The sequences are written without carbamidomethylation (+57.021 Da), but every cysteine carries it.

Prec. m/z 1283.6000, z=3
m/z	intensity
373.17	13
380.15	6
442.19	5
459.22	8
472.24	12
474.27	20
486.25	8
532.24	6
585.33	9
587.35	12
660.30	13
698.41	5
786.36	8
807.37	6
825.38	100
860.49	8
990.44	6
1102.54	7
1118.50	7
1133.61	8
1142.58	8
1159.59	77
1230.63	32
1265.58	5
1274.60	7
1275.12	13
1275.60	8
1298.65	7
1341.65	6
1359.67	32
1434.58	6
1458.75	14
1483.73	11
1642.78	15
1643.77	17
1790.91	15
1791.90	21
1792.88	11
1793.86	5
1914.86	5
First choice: VDTGVILEEGELKDDGEDSEMQVEAPSDSSVIAQQK as its M+1 isotope
Conf.: 70%
Close rivals: VDTGVILEEGELKDDGEDSEMQ[+0.9840]VEAPSDSSVIAQQK (20%)
A deamidated peptide is hard to tell from a heavier isotope of the unmodified one.
Protein match: Cleavage and polyadenylation specificity factor subunit 2 (CPSF2, Q9P2I0) | Organism: Homo sapiens | Measured neutral mass: 3847.778 Da (M+1 peak)
Fragment annotation for the leading candidate:
  373.17 b4
  472.24 b5
  474.27 y4
  486.25 int(ELKD)
  585.33 b6
  587.35 y5
  698.41 b7
  860.49 y8
  1159.59 y11
  1230.63 y12
  1341.65 y13-H2O
  1359.67 y13
  1458.75 y14
  1914.86 b18

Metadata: The analysed material came from Homo sapiens. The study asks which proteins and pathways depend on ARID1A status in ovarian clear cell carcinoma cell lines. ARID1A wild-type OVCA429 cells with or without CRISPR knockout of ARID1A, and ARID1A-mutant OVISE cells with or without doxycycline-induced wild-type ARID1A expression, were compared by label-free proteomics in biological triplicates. Sample conditions: strain: OVISE; material: cultured cells; genotype: ARID1A mutant with tet-inducible wild-type ARID1A; treatment: vehicle (DMSO); time: 96 h; medium: RPMI 1640 with 10% fetal calf serum. Protein digestion was performed with trypsin. Ion dissociation was performed by HCD.